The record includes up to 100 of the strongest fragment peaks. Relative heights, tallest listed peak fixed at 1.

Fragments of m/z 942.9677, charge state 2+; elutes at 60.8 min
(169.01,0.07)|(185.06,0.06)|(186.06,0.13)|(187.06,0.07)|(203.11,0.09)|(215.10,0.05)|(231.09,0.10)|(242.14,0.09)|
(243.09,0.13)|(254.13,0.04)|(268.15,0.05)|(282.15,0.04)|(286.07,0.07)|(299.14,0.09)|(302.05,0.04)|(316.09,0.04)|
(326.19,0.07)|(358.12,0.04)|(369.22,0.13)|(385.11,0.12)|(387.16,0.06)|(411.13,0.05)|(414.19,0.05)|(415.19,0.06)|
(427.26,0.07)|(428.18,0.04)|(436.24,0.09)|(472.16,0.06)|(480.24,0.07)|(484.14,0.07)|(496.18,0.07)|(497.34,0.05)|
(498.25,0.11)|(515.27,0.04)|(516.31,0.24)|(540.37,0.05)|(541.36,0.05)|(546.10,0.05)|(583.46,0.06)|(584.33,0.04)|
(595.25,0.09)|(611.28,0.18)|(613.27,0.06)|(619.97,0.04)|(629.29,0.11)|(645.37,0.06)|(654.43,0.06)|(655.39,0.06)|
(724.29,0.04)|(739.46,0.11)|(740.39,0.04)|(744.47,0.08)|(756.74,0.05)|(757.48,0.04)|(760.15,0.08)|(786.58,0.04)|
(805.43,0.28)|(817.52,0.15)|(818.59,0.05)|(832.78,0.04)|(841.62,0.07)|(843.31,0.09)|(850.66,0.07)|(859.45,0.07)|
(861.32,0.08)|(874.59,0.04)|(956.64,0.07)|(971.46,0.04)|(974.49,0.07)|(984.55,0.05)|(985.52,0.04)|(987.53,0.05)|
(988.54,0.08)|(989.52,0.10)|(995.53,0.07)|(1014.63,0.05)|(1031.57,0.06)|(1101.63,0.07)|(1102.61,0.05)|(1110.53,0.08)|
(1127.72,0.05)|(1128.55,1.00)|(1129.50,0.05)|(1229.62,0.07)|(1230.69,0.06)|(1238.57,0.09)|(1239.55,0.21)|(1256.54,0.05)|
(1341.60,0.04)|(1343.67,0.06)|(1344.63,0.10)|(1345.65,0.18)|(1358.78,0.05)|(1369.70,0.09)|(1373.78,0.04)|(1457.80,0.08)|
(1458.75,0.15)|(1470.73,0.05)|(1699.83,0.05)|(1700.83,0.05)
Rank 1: GDLETLQPGDDVEFTIK[Label:13C(6)15N(2)] - high, 99%
Modified residues: a heavy SILAC label on K17 | Elemental formula: C76[13C]6H129N17[15N]2O31 | Mass error: -1.9 ppm | Species: Homo sapiens
Explained peaks: b3 = 286.07 | y3 = 369.22 | a4 = 387.16 | b4 = 415.19 | b5-H2O = 498.25 | y4 or b5 = 516.31 | b6-H2O = 611.28 | b6 = 629.29 | y5 = 645.37 | b7-H2O = 739.46 | y6 = 744.47 | b7 = 757.48 | y7 = 859.45 | y8 = 974.49 | y9 = 1031.57 | y10-H2O = 1110.53 | y10 = 1128.55 | y10 isotope = 1129.50 | y11-H2O = 1238.57 | y11-NH3 = 1239.55 | y11 = 1256.54 | a13 = 1341.60 | y12 = 1369.70 | y13 = 1470.73

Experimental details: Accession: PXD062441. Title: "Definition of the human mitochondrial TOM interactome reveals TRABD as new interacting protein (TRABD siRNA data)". organism=Homo sapiens. Sample details: strain: HEK293 Flp-In T-REx; material: whole cell lysate; medium: SILAC DMEM high glucose with 10% dialyzed FBS; time: 72 h after siRNA transfection; silac mix: TRABD siRNA versus non-targeting siRNA. Digestion: trypsin. The mass spectrometer used was Orbitrap Ascend, with HCD as the fragmentation method. Fragment m/z values are accurate only to about 0.5.